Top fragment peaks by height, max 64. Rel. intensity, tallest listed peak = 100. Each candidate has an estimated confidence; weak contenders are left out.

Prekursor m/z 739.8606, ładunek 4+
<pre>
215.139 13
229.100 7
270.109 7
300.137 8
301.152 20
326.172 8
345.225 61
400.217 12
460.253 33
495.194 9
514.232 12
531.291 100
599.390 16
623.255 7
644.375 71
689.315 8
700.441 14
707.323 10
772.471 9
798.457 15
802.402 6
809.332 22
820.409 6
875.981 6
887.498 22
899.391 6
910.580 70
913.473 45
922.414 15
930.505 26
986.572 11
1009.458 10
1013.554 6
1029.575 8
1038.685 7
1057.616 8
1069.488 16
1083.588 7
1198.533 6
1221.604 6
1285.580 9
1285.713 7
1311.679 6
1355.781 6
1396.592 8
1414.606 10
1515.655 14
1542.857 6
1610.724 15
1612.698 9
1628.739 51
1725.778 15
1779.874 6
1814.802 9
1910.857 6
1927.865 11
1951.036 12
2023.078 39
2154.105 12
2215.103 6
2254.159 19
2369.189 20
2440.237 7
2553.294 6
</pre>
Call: ITESEFLWQHNQDPMAVDK[Carbamyl]LADGIR - 0.40
Peak assignments: [(215.14, "b2"), (229.10, "internal PM"), (300.14, "internal PMA"), (326.17, "b3-H2O"), (345.23, "y3"), (400.22, "internal DK[Carbamyl]L"), (460.25, "y4"), (495.19, "internal HNQD"), (514.23, "internal PMAVD"), (531.29, "y5"), (644.38, "y6"), (689.32, "b6-H2O"), (707.32, "b6"), (798.46, "y7-NH3"), (802.40, "b7-H2O"), (820.41, "b7"), (913.47, "y8-NH3"), (930.51, "y8"), (1029.58, "y9"), (1083.59, "y10-NH3"), (1311.68, "y12-NH3"), (1610.72, "b13-H2O"), (1628.74, "b13"), (1725.78, "b14"), (1910.86, "b16-NH3"), (1927.87, "b16")]

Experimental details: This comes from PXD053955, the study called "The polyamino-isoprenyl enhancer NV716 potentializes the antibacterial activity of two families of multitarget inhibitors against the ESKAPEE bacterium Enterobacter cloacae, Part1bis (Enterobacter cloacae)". Taxon: Enterobacter cloacae. Recorded for this sample: strain: ATCC 23355; material: cell lysate; extract: streptavidin enrichment of click-labelled proteins. Proteolysis: trypsin. Recorded on Q Exactive Plus. These are deconvoluted peaks, so an ion of higher charge, the precursor included, can appear at its 1+ m/z.